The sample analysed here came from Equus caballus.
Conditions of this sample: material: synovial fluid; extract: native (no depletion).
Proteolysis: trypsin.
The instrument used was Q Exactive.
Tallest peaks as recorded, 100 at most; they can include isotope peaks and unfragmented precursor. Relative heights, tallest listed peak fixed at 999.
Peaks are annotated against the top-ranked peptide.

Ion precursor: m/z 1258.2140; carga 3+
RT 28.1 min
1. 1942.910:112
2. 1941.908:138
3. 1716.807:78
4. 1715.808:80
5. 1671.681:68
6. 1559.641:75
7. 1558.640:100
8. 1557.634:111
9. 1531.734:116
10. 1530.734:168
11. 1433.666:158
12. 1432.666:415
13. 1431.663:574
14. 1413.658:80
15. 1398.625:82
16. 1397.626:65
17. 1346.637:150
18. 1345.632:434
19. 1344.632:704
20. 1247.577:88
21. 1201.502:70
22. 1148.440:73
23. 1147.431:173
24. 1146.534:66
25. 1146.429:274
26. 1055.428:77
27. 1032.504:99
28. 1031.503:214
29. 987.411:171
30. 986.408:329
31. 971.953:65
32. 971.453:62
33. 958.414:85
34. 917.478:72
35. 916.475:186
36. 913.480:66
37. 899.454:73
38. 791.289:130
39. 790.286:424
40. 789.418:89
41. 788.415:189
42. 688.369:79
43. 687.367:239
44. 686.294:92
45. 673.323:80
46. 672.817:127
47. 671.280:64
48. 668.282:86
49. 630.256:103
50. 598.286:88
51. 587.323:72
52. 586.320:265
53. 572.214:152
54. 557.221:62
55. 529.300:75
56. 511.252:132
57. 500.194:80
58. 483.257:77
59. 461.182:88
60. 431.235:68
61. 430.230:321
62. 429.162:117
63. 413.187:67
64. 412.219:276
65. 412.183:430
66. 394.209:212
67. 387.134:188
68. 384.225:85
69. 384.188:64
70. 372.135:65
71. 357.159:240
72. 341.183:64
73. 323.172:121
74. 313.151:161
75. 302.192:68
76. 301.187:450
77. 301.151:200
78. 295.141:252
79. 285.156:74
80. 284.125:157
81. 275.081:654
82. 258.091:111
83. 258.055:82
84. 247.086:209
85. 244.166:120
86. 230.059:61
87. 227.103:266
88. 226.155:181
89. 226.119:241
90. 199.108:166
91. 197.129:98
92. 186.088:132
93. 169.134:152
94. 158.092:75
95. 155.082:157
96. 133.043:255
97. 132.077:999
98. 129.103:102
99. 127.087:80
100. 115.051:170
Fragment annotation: y(13) (1344.632); b(2) (275.081); y(14) (1431.663); y(3) (301.187); y(13) M+1 (1345.632); internal-PEGQ (412.183); internal-PKDEC[+57.0215]C[+57.0215] (790.286); y(14) M+1 (1432.666); y(4) (430.230); y(4)-H2O (412.219); internal-PE (227.103); y(6) (586.320); immonium C(cam) (133.043); internal-PGA (226.119); internal-C[+57.0215]PV (357.159); y(7) (687.367); y(10) (1031.503); a(2) (247.086); y(8) (788.415); internal-C[+57.0215]PE (387.134); y(9) (916.475); y(2)-H2O (226.155); y(15) (1530.734); internal-PT (199.108); internal-PGAS (313.151); y(14) M+2 (1433.666); internal-PG (155.082); internal-PEG (284.125); internal-VP-CO (169.134); y(13) M+2 (1346.637); y(19) (1941.908); internal-PEGQV (511.252); internal-GQ (186.088); internal-PKDEC[+57.0215]C[+57.0215] M+1 (791.289); y(13)²⁺ (672.817); y(2) (244.166); internal-PTDD (429.162); y(15) M+1 (1531.734); y(19) M+1 (1942.910); internal-C[+57.0215]P (258.091); internal-PKDEC[+57.0215] (630.256); y(1)-H2O (129.103); y(10) M+1 (1032.504); internal-VP (197.129); b(7) (686.294); y(8) M+1 (789.418); y(12) (1247.577); internal-PEGQVS (598.286); b(7)-H2O (668.282); b(2)-NH3 (258.055); b(5) (500.194); y(13)²⁺ M+1 (673.323); internal-PG-CO (127.087); y(14)-H2O (1413.658); y(17) (1715.808); y(7) M+1 (688.369); y(17) M+1 (1716.807); y(5) (529.300); internal-GQ-CO (158.092); internal-GQV (285.156); y(9)-NH3 (899.454); y(9) M+1 (917.478); y(6) M+1 (587.323); y(3) M+1 (302.192); y(4) M+1 (431.235); b(15) (1671.681); internal-PEGQ M+1 (413.187); y(11) (1146.534); b(3) (372.135); y(19)²⁺ M+1 (971.953); internal-PKD (341.183); internal-PTDDQ (557.221); y(19)²⁺ (971.453)
Sequence: NC[+57.0215]PGASVPKDEC[+57.0215]C[+57.0215]PVC[+57.0215]PEGQVSPTDDQTTGVEGPK, secure, 99%
Chemical formula: C152H242N44O60S4; Mass error: +2.1 ppm; Bond coverage: 21 of 34; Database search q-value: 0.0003; Protein match: Collagen type I alpha 1 chain (COL1A1, A0A9L0RB71); Protein positions: 72-106; Organism: Equus caballus; Order not shown by the fragments: N1-C2, G4-A5, S6-V7, P8-V15, P17-E18, G19-Q20, P34-K35